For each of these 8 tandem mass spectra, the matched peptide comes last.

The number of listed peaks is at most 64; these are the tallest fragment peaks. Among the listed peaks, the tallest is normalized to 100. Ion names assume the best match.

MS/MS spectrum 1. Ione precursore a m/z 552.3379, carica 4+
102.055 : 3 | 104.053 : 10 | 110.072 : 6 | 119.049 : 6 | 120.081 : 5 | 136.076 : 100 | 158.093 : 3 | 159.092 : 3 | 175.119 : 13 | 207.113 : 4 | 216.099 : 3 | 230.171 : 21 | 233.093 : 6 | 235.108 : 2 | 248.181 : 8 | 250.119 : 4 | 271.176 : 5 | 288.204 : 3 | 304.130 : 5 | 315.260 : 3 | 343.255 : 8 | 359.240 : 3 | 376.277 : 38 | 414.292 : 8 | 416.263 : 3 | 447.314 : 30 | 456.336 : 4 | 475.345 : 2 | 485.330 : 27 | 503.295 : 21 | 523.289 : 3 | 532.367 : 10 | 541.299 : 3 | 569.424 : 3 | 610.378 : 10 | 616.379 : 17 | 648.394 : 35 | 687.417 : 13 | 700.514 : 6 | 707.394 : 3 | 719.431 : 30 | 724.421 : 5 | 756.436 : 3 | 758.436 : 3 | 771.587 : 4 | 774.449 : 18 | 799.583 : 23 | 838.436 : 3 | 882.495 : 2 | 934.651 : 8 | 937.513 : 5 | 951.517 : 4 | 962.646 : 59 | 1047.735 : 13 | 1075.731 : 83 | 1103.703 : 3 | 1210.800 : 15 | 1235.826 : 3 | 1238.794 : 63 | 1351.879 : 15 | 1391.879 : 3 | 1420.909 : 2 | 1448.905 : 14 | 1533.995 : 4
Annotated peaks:
- 376.277: y1
- 447.314: y2
- 610.378: y3
- 724.421: y4
- 700.514: b2
- 799.583: b3
- 962.646: b4
- 1075.731: b5
- 1238.794: b6
- 1351.879: b7
- 707.394: y4-NH3
- 838.436: y5-NH3
- 951.517: y6-NH3
- 771.587: a3
- 934.651: a4
- 1047.735: a5
- 1210.800: a6
- 207.113: internal YA-CO
- 235.108: internal YA
- 104.053: imm(M)
- 136.076: imm(Y)
- 230.171: intact tag
Potential peptides:
  (+229.16)-K(+229.16)LVYLYLMNYAK(+229.16)	0.95
Formula: C98[13C]12H175N18[15N]3O23S
Bond coverage: 10 of 11
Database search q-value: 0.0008
Measured neutral mass: 2205.322 Da

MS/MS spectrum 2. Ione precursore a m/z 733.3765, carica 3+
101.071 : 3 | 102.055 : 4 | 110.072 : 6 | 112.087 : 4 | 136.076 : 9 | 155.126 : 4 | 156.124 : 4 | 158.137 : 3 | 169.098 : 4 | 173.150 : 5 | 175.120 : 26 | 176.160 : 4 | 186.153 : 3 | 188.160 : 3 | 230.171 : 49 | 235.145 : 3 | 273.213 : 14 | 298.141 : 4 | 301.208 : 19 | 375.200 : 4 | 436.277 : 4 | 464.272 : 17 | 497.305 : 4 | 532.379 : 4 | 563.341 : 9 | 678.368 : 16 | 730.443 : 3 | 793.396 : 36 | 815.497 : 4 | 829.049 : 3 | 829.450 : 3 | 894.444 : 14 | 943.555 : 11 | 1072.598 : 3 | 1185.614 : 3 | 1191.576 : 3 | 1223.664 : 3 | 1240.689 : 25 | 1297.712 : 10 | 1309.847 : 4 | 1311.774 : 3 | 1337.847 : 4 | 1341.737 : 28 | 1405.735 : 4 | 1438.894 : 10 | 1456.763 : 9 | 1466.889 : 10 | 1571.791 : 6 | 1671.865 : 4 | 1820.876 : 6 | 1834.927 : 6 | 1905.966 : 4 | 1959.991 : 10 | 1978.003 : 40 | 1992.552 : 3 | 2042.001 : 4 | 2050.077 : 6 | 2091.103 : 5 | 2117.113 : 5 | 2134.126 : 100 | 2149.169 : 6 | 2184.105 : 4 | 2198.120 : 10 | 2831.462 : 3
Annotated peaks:
- 175.120: y1
- 375.200: y3
- 1405.735: y10
- 301.208: b1
- 464.272: b2
- 563.341: b3
- 678.368: b4
- 793.396: b5
- 894.444: b6
- 1191.576: b9
- 815.497: y5-CH4SO
- 943.555: y6-CH4SO
- 1072.598: y7-CH4SO
- 1240.689: y9-CH4SO
- 1341.737: y10-CH4SO
- 1456.763: y11-CH4SO
- 1571.791: y12-CH4SO
- 273.213: a1
- 436.277: a2
- 2198.120: precursor
- 298.141: internal PAE
- 101.071: imm(Q)
- 102.055: imm(E)
- 112.087: imm(R-NH3)
- 136.076: imm(Y)
- 230.171: intact tag
Potential peptides:
  (+229.16)-AYVDDTPAEQM(+15.99)K(+229.16)AER	0.99
Formula: C88[13C]8H154N22[15N]2O32S
Bond coverage: 9 of 14
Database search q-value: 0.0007
Source protein: Bifunctional glutamate/proline--tRNA ligase (EPRS1, P07814)
Measured neutral mass: 2197.108 Da

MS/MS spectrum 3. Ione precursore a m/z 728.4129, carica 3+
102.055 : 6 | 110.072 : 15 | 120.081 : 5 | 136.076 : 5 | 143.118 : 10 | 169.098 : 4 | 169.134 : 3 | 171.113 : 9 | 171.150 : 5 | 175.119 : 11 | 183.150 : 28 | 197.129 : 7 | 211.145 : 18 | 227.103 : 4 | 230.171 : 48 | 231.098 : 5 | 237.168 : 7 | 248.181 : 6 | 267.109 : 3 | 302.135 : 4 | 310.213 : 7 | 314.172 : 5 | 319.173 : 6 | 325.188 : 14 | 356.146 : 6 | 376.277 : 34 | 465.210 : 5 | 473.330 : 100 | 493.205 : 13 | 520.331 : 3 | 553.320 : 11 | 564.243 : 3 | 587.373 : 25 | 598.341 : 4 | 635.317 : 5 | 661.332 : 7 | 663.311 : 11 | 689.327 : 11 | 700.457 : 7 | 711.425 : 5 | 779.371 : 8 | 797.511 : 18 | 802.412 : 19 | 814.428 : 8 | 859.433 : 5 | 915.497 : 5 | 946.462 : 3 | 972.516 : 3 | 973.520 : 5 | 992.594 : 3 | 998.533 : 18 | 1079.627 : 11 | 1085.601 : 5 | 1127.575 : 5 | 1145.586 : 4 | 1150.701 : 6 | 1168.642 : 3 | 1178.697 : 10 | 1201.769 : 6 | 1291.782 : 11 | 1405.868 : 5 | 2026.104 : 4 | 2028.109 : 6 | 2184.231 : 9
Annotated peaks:
- 175.119: y1
- 779.371: y6
- 992.594: b4
- 1079.627: b5
- 1178.697: b6
- 1291.782: b7
- 564.243: y4-NH3
- 1150.701: a6
- 102.055: imm(E)
- 136.076: imm(Y)
- 230.171: intact tag
Potential peptides:
  (+229.16)-QNK(+229.16)YSVLLPTYNER	0.90
Formula: C93[13C]8H161N23[15N]2O28
Bond coverage: 6 of 13
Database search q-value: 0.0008
Source protein: Dolichol-phosphate mannosyltransferase subunit 1 (DPM1, O60762)
Measured neutral mass: 2182.217 Da

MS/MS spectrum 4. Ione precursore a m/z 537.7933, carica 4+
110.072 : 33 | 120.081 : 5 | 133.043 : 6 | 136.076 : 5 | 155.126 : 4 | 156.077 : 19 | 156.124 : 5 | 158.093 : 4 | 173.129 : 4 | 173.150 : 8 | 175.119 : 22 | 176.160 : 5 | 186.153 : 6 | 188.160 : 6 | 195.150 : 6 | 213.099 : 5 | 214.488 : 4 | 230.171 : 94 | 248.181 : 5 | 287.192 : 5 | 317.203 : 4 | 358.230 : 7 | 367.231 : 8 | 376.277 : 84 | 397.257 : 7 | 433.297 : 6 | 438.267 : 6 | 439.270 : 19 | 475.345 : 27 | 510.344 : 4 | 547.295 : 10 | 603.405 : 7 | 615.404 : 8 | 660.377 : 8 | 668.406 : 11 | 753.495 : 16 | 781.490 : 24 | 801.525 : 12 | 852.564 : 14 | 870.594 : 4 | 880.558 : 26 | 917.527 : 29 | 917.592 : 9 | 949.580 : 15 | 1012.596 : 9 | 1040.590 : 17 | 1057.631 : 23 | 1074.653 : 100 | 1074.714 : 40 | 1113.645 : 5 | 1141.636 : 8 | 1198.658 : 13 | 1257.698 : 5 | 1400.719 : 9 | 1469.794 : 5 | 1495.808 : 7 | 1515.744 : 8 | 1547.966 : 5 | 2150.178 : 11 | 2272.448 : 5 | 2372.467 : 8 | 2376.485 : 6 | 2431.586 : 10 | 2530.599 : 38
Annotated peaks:
- 376.277: y1
- 475.345: y2
- 668.406: b4
- 781.490: b5
- 880.558: b6
- 1040.590: b7
- 1141.636: b8
- 1198.658: b9
- 1400.719: b11
- 1515.744: b12
- 615.404: y4-H2O
- 753.495: a5
- 852.564: a6
- 1012.596: a7
- 1113.645: a8
- 133.043: imm(C(cam))
- 230.171: intact tag
Potential peptides:
  (+229.16)-RGPQLVC(+57.02)TGSDDGTVK(+229.16)	0.99
Formula: C84[13C]8H156N24[15N]2O30S
Bond coverage: 10 of 15
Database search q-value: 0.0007
Source protein: U5 small nuclear ribonucleoprotein 40 kDa protein (SNRNP40, Q96DI7)
Measured neutral mass: 2147.144 Da

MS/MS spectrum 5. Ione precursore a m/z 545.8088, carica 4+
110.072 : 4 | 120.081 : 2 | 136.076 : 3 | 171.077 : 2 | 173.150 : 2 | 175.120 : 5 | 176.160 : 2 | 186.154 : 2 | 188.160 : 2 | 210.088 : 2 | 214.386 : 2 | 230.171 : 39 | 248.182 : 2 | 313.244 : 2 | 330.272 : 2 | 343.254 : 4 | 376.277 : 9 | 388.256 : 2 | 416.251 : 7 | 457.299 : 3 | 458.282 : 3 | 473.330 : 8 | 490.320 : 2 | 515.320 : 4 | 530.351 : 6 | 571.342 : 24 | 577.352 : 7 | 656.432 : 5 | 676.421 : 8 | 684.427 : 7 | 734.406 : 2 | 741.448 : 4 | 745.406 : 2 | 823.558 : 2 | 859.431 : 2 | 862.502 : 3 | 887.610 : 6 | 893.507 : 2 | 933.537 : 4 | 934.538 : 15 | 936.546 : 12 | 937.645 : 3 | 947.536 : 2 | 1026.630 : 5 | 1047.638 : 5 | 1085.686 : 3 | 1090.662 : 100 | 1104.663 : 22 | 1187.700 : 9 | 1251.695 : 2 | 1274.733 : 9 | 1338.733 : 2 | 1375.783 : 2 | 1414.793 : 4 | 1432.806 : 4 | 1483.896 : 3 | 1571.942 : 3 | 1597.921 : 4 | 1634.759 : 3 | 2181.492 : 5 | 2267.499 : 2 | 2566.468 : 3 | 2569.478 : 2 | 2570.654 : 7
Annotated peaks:
- 376.277: y1
- 473.330: y2
- 530.351: y3
- 887.610: y4
- 1047.638: y5
- 1104.663: y6
- 1251.695: y7
- 1338.733: y8
- 343.254: b1
- 457.299: b2
- 571.342: b4
- 684.427: b5
- 741.448: b6
- 1187.700: y7-CH4SO
- 1274.733: y8-CH4SO
- 1375.783: y9-CH4SO
- 1432.806: y10-CH4SO
- 656.432: a5
- 230.171: intact tag
Potential peptides:
  (+229.16)-LNGGLGTSM(+15.99)GC(+57.02)K(+229.16)GPK(+229.16)	0.99
Formula: C84[13C]12H165N22[15N]3O27S2
Bond coverage: 13 of 14
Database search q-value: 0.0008
Source protein: UTP--glucose-1-phosphate uridylyltransferase (UGP2, Q16851)
Measured neutral mass: 2179.206 Da

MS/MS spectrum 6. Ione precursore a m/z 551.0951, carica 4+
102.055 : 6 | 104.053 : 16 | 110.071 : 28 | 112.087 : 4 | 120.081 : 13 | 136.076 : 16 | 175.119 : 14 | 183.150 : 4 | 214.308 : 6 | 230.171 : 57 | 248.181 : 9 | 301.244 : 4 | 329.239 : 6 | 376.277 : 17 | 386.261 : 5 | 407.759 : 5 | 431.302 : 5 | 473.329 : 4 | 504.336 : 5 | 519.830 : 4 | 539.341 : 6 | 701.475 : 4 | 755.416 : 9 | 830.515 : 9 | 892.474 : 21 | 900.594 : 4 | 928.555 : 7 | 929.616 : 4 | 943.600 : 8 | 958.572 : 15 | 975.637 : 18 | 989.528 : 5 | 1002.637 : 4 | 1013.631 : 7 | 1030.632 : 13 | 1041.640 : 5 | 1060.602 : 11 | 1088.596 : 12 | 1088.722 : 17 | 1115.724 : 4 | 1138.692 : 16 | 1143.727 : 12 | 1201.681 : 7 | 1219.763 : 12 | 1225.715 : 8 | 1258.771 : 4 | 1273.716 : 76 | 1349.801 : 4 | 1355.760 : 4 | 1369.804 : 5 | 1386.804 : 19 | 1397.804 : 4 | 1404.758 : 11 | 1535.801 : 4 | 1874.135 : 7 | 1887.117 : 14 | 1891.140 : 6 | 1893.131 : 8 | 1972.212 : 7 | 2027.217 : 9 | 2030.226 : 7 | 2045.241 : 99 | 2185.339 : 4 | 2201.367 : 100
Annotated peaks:
- 175.119: y1
- 929.616: y6
- 1258.771: y9
- 329.239: b1
- 943.600: b4
- 1030.632: b5
- 1386.804: b8
- 1369.804: y10-NH3
- 928.555: y12-NH3^2
- 301.244: a1
- 1002.637: a5
- 2201.367: precursor
- 102.055: imm(E)
- 112.087: imm(R-NH3)
- 230.171: intact tag
Potential peptides:
  (+229.16)-VK(+229.16)EQSLENLIK(+229.16)GR	0.90
Formula: C89[13C]12H176N23[15N]3O27
Bond coverage: 6 of 12
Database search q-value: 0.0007
Source protein: Diphthine methyl ester synthase (DPH5, Q9H2P9)
Measured neutral mass: 2200.351 Da

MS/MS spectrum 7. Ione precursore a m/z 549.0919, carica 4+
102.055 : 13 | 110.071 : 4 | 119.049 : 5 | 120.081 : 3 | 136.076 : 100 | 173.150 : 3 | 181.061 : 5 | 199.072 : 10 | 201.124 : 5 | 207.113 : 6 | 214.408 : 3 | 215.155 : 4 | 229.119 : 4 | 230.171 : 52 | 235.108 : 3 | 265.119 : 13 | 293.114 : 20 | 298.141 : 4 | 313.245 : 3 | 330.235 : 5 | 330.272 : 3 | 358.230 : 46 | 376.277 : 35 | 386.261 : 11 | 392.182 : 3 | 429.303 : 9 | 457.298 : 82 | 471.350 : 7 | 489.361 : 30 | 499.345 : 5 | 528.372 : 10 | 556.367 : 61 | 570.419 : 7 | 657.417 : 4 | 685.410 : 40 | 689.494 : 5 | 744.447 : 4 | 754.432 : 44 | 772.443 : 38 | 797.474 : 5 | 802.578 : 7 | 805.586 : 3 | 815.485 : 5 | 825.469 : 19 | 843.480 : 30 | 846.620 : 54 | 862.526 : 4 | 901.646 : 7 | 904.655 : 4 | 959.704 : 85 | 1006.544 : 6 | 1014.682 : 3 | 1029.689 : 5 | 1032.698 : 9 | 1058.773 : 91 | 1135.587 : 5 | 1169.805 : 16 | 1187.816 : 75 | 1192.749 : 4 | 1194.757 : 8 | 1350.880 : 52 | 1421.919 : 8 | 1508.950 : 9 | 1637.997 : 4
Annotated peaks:
- 376.277: y1
- 489.361: y2
- 846.620: y3
- 959.704: y4
- 1058.773: y5
- 1187.816: y6
- 1350.880: y7
- 1421.919: y8
- 1508.950: y9
- 1637.997: y10
- 358.230: b1
- 457.298: b2
- 556.367: b3
- 685.410: b4
- 772.443: b5
- 843.480: b6
- 1006.544: b7
- 1135.587: b8
- 471.350: y2-H2O
- 1169.805: y6-H2O
- 754.432: b5-H2O
- 825.469: b6-H2O
- 330.235: a1
- 429.303: a2
- 528.372: a3
- 657.417: a4
- 744.447: a5
- 815.485: a6
- 201.124: internal VE-CO
- 207.113: internal AY-CO
- 229.119: internal VE
- 235.108: internal AY
- 265.119: internal YE-CO
- 293.114: internal YE
- 392.182: internal YEV
- 570.419: internal VIK(+229.16)
- 102.055: imm(E)
- 136.076: imm(Y)
- 230.171: intact tag
Potential peptides:
  (+229.16)-QVVESAYEVIK(+229.16)LK(+229.16)	0.99
Formula: C93[13C]12H176N19[15N]3O27
Bond coverage: 12 of 12
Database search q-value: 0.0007
Source protein: L-lactate dehydrogenase A chain (LDHA, P00338)
Measured neutral mass: 2192.338 Da

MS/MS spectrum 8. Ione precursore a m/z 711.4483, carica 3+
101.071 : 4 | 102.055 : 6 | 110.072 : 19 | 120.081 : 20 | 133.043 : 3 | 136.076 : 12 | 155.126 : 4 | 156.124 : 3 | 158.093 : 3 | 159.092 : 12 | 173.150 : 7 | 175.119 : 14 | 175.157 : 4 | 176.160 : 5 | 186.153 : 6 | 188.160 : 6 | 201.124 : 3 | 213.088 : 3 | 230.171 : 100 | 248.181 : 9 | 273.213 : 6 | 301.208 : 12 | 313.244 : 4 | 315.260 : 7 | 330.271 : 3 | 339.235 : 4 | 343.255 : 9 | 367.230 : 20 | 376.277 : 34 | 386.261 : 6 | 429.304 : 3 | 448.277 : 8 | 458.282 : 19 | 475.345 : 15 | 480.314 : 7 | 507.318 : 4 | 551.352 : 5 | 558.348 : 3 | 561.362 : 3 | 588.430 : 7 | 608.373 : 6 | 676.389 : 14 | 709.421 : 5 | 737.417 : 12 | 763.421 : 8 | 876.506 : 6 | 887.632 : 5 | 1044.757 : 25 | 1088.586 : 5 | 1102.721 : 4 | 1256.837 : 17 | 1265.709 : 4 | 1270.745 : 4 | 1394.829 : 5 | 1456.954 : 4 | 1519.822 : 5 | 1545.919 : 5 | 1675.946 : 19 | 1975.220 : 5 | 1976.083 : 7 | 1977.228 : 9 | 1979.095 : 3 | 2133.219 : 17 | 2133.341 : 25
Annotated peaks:
- 376.277: y1
- 475.345: y2
- 588.430: y3
- 1044.757: y5
- 1256.837: y7
- 1456.954: y9
- 301.208: b1
- 448.277: b2
- 561.362: b3
- 676.389: b4
- 763.421: b5
- 876.506: b6
- 1088.586: b8
- 273.213: a1
- 120.081: imm(F)
- 230.171: intact tag
Potential peptides:
  (+229.16)-AFLDSLPDVK(+229.16)IVK(+229.16)	0.99
Formula: C92[13C]12H173N18[15N]3O25
Bond coverage: 10 of 12
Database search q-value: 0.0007
Source protein: UDP-N-acetylglucosamine--peptide N-acetylglucosaminyltransferase 110 kDa subunit (OGT, O15294)
Measured neutral mass: 2131.323 Da

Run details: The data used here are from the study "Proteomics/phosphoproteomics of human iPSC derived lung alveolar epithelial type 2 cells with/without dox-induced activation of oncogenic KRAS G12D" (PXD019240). The sample was obtained from Homo sapiens. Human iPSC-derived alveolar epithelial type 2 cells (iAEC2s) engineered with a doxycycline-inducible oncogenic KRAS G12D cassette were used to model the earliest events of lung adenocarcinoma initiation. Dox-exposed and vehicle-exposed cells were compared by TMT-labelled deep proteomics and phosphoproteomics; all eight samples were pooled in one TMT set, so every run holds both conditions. Protein cleavage by trypsin. The peptides were measured on Q Exactive HF-X. Fragment m/z values are singly charged equivalents where a charge could be assigned, and as recorded otherwise.